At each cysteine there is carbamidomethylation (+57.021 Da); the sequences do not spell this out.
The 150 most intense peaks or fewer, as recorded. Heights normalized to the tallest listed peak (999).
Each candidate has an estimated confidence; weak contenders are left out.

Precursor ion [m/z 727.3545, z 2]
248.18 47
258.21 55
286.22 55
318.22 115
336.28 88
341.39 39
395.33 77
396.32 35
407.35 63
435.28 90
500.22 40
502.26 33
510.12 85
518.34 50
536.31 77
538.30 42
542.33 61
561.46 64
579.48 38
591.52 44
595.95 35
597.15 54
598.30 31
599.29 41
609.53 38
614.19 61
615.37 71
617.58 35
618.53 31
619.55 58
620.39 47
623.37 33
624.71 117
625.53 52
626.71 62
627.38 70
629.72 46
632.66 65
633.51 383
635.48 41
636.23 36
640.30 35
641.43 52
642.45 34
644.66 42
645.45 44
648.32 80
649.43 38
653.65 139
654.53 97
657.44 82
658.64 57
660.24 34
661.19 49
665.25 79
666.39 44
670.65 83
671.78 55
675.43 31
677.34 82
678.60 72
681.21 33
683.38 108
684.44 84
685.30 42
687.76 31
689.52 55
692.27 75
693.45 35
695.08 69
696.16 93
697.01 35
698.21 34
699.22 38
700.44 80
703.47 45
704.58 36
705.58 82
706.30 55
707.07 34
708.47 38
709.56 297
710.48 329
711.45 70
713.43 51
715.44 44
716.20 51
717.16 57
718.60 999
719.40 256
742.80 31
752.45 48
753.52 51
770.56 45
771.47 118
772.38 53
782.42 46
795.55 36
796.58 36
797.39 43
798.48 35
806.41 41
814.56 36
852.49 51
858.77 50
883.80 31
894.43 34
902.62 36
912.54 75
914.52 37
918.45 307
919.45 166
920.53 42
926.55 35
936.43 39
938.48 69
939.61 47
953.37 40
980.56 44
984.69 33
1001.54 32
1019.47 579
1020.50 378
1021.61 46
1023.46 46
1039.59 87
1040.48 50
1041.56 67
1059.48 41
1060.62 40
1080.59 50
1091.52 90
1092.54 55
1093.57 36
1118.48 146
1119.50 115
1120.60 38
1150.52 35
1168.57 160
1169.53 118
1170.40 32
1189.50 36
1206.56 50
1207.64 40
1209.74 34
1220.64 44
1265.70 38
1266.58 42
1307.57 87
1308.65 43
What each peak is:
718.60: prec-H2O++
1019.47: y8
633.51: y10++
1020.50: y8 iso1
918.45: y7
919.45: y7 iso1
1118.48: y9
771.47: y6
318.22: b3-H2O
1119.50: y9 iso1
683.38: b6
435.28: b4
336.28: b3
1307.57: b11
657.44: y5
395.33: y3
536.31: b5
1041.56: b9-H2O
542.33: y4
772.38: y6 iso1
518.34: b5-H2O
1206.56: b10
248.18: y2
797.39: b7
1308.65: b11 iso1
1059.48: b9
1207.64: b10 iso1
1265.70: y10
1189.50: b10-NH3
640.30: y5-NH3
894.43: b8-H2O
1001.54: y8-H2O
Proposed peptide: STFVTFNDFFTK (near certain)
Formula: C70H96N14O20
Calculated mass: 1452.6925 Da
Precursor error: +1.3 ppm
Share of listed intensity explained: 40%
Cleavages seen: 10 of 11
Protein match: Tripartite motif-containing protein 2 (A0A8W8I272)
Residues: 38-49

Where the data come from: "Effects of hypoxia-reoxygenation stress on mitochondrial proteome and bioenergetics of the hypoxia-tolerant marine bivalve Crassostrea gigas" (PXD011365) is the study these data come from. Origin (species): Magallana gigas. Sample conditions: material: gill mitochondria; extract: phosphoprotein-enriched mitochondrial proteins. Protease for the digest: trypsin. Fragment m/z values are accurate only to about 0.5.